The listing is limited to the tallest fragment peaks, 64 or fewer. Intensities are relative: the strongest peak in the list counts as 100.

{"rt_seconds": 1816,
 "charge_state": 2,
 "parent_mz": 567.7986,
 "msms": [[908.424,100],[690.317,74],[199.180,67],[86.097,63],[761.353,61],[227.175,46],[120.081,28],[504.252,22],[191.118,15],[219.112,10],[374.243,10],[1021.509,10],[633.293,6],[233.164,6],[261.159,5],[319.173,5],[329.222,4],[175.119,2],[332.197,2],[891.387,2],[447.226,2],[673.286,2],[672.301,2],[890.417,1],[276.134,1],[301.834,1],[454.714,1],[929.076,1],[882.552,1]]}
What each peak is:
908.424: y9
690.317: y7
199.180: a2
86.097: Imm-L/I
761.353: y8
227.175: b2
120.081: Imm-F
504.252: y5
191.118: internal FA-CO
219.112: internal FA
374.243: b3
1021.509: y10
633.293: y6
233.164: internal LF-CO
261.159: internal LF
319.173: y3
175.119: y1
332.197: internal LFA
891.387: y9-NH3
447.226: y4
673.286: y7-NH3
672.301: y7-H2O
890.417: y9-H2O
276.134: internal FAG
454.714: y9^2
Best hit: ILFAGEGQGSR
Probability correct: 0.99
Calculated monoisotopic mass: 1133.5829 Da
Share of listed intensity explained: 99%
Source protein: SMP-30/Gluconolactonase/LRE-like region domain-containing protein (SMACR_06848, A0A8S8ZPJ0)
Position in protein: 176-186
Organism: Sordaria macrospora

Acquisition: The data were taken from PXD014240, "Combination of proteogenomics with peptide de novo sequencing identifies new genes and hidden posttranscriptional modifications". The sample material stems from Sordaria macrospora. The digestion used trypsin.